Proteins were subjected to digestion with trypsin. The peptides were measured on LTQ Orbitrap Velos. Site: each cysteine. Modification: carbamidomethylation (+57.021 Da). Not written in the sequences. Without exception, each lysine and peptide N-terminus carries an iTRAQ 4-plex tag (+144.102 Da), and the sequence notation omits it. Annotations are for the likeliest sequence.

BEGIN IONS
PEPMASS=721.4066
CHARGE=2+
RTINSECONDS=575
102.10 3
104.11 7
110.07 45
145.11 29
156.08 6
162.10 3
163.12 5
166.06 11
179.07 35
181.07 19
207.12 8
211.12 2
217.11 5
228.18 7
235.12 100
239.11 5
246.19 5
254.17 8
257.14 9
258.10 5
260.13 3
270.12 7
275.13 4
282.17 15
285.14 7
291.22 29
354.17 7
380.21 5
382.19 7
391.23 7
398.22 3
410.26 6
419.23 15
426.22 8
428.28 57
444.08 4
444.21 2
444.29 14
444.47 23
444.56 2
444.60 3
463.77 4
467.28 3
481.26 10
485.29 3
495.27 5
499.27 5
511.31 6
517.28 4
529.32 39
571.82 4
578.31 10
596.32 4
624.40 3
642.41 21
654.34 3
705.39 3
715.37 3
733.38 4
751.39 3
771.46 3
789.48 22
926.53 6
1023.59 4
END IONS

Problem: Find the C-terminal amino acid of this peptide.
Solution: Lysine (K).

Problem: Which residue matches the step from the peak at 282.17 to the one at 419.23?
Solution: Here the gap is 137.06, a match for histidine (H) with its residue mass of 137.06.

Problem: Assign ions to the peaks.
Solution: 291.22 (y1 +K), 428.28 (y2 +H), 529.32 (y3 +T), 642.41 (y4 +L), 789.48 (y5 +F), 926.53 (y6 +H), 463.77 (y6++), 1023.59 (y7 +P), 282.17 (b1 +H), 419.23 (b2 +H), 410.26 (y2-H2O), 511.31 (y3-H2O), 624.40 (y4-H2O), 771.46 (y5-H2O), 571.82 (y8-H2O++), 254.17 (a1), 391.23 (a2), 207.12 (int. HP-CO), 211.12 (int. TH-CO), 235.12 (int. HP), 239.11 (int. TH), 257.14 (int. HF-CO), 285.14 (int. HF), 382.19 (int. PHF), 398.22 (int. HFL), 495.27 (int. PHFL), 499.27 (int. HFLT), 596.32 (int. PHFLT), 733.38 (int. PHFLTH), 110.07 (imm H), 145.11 (cleaved tag)

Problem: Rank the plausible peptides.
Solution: HHPHFLTHK, 99%

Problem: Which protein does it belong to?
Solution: Unconventional myosin-Ic (MYO1C, O00159), residues 519 to 527.